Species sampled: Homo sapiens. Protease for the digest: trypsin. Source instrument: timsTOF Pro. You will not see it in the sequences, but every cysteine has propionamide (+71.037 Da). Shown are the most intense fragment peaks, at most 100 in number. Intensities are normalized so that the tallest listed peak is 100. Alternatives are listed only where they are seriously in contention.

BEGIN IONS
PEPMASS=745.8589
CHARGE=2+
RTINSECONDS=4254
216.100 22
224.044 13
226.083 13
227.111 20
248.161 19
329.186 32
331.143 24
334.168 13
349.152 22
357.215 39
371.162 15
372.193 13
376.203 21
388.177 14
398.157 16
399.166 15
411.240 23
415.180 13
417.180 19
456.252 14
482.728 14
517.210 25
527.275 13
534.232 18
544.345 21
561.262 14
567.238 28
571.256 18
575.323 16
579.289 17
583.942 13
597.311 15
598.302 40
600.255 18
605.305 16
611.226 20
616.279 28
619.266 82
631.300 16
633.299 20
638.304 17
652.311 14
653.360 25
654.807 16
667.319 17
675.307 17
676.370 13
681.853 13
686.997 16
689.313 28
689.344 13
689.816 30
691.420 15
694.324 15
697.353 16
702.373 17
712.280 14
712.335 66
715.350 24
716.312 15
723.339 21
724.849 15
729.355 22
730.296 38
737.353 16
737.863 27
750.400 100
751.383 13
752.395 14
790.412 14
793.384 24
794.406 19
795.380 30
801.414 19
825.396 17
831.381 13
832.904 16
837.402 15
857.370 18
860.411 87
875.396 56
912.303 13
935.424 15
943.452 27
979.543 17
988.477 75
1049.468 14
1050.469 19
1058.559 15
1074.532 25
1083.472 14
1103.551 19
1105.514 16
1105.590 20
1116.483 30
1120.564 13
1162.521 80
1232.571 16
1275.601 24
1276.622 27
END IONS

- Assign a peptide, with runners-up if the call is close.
  SQLCLYDWYTK
Conf.: 99%

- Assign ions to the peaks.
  {"248.161": "y2 +TK", "597.311": "y4 +WY", "712.335": "y5 +D", "875.396": "y6 +Y", "988.477": "y7 +L", "1162.521": "y8 +C", "1275.601": "y9 +L", "638.304": "y9^2", "216.100": "b2 +SQ", "329.186": "b3 +L", "579.289": "y4-18", "694.324": "y5-18", "857.370": "y6-18", "598.302": "b5-18", "737.353": "precursor-17^2"}

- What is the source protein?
  Acylamino-acid-releasing enzyme (APEH, P13798), residues 329 to 339.

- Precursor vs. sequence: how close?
  Calculation gives m/z 745.8529, hence an error of +8.1 ppm.